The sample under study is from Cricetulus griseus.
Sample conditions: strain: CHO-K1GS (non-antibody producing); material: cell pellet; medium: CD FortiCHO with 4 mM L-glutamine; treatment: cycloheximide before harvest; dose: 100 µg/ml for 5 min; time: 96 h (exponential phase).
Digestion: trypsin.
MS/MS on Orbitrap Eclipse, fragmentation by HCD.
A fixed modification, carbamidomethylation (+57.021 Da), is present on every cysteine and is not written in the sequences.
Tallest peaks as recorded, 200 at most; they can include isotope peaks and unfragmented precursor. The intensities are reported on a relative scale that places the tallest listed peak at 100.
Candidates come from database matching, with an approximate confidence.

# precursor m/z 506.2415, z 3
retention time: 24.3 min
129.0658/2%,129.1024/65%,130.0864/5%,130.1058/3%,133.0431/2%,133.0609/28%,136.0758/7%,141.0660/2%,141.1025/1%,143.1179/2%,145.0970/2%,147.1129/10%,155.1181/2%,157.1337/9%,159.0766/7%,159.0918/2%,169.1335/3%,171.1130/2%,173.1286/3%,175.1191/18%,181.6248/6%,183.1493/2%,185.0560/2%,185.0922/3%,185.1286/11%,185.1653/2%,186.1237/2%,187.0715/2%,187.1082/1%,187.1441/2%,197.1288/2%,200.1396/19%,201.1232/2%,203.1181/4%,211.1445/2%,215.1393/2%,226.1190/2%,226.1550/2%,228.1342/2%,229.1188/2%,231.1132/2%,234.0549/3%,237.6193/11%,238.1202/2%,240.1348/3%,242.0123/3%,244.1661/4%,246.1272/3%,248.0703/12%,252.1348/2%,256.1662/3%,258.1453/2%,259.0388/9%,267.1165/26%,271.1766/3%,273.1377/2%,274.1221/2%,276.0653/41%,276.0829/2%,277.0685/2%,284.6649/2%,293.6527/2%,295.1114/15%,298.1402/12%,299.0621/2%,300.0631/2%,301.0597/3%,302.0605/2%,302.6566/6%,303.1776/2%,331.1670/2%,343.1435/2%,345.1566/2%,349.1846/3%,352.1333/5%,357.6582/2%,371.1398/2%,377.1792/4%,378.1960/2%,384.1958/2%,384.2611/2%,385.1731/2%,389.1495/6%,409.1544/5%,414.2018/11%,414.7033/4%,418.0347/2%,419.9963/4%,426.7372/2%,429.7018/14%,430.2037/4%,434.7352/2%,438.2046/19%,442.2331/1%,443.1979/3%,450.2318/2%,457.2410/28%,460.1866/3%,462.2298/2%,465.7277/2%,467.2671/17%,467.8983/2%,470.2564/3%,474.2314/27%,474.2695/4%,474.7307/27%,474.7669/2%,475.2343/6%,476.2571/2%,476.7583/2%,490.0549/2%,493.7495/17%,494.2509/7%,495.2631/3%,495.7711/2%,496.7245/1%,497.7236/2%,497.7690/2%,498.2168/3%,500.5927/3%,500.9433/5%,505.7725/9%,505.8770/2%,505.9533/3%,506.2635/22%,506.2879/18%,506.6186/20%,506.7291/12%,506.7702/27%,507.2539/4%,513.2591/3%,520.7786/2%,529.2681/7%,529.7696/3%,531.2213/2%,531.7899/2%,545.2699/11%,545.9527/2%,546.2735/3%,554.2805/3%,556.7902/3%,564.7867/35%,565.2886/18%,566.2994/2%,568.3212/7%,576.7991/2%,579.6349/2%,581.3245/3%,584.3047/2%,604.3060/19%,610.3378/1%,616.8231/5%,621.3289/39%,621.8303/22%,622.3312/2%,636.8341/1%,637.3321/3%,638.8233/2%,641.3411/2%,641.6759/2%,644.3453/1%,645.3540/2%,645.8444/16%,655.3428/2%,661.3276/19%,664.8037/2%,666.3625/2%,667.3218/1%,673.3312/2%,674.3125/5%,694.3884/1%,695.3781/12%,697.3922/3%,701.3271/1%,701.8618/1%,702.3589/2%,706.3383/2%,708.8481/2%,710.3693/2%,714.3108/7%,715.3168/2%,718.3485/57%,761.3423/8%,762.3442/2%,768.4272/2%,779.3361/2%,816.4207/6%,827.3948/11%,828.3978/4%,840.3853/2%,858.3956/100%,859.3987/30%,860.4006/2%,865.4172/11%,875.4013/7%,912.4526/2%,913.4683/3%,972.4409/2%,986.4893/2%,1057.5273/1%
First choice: DCLAAKPSEAPSDR 99%
Error: +2.6 ppm; Share of listed intensity explained: 36%; Backbone bonds with an ion: 12 of 13; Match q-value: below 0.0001; From protein: Zinc fingers and homeoboxes protein 2 (Zhx2, G3IPD2); Position in protein: 758-771; Measured neutral mass: 1515.703 Da; Order not fixed by the main ion series: S12-D13
Peaks accounted for: imm C(cam) 133.0431, y(1)+ 175.1191, y(4)++ 237.6193, y(4)++ isotope 238.1202, a(2)+ 248.0703, internal-LAA 256.1662, internal-AAK 271.1766, y(5)++ 273.1377, b(2)+ 276.0653, b(2)+ isotope 277.0685, internal-EAP 298.1402, internal-CLA 345.1566, b(3)-H2O+ 371.1398, y(3)+ 377.1792, internal-LAAK 384.2611, internal-PSEA 385.1731, b(3)+ 389.1495, y(8)++ 429.7018, y(8)++ isotope 430.2037, internal-KPSE 442.2331, b(4)+ 460.1866, y(13)+++ 467.8983, y(4)+ 474.2314, y(9)++ 493.7495, y(9)++ isotope 494.2509, y(10)++ 529.2681, y(10)++ isotope 529.7696, b(5)+ 531.2213, y(5)+ 545.2699, y(5)+ isotope 546.2735, y(11)++ 564.7867, y(11)++ isotope 565.2886, y(12)++ 621.3289, y(12)++ isotope 621.8303, y(12)++ 2nd isotope 622.3312, y(6)+ 674.3125, y(7)+ 761.3423, y(7)+ isotope 762.3442, y(8)-H2O+ 840.3853, y(8)+ 858.3956, y(8)+ isotope 859.3987, y(8)+ 2nd isotope 860.4006, b(9)+ 972.4409, y(9)+ 986.4893, y(10)+ 1057.5273